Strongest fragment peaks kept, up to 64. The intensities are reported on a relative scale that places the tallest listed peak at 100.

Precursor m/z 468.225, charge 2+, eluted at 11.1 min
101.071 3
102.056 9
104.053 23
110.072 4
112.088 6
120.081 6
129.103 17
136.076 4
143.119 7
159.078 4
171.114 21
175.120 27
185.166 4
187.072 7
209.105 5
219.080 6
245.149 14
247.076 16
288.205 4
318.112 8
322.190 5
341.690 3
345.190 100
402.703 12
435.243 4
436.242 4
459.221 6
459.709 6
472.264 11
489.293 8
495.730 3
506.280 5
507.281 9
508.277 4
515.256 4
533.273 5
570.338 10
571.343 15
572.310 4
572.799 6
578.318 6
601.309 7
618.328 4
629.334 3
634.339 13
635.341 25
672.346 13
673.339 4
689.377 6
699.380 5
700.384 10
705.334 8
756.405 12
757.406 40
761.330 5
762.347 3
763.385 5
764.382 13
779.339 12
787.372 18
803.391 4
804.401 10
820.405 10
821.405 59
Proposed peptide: MDAETGRR
Confidence: 0.98
Alternative assignments: none
Mods: none; Elemental formula: C35H62N14O14S; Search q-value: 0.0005; From protein: Cyclic pyranopterin phosphate synthase (DEACI_0403, A0A8S0XAG3); Location: 137-144; Taxon: Acididesulfobacillus acetoxydans; Observed mass: 934.435 Da; Specificity: one end was not made by the enzyme; Order not shown by the fragments: T5-R7
Annotation: 175.12 is y1 | 489.29 is y4 | 245.15 is y4²⁺ | 689.38 is y6 | 345.19 is y6²⁺ | 804.40 is y7 | 402.70 is y7²⁺ | 247.08 is b2 | 318.11 is b3 | 761.33 is b7 | 472.26 is y4-NH3 | 601.31 is y5-NH3 | 672.35 is y6-NH3 | 787.37 is y7-NH3 | 219.08 is a2 | 459.22 is precursor-H2O²⁺ | 459.71 is precursor-NH3²⁺ | 159.08 is internal TG | 187.07 is internal DA | 102.06 is immonium E | 104.05 is immonium M | 112.09 is immonium R-NH3

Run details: Origin (species): Acididesulfobacillus acetoxydans. Conditions of this sample: strain: DSM 29876; material: cells; medium: anoxic basal medium with glycerol and yeast extract; time: mid-exponential phase; treatment: sulfate as electron acceptor (20 mM sulfate). The protein sample was treated with trypsin for digestion. The fragmentation method was HCD, and the measurements were made on Orbitrap Exploris 480.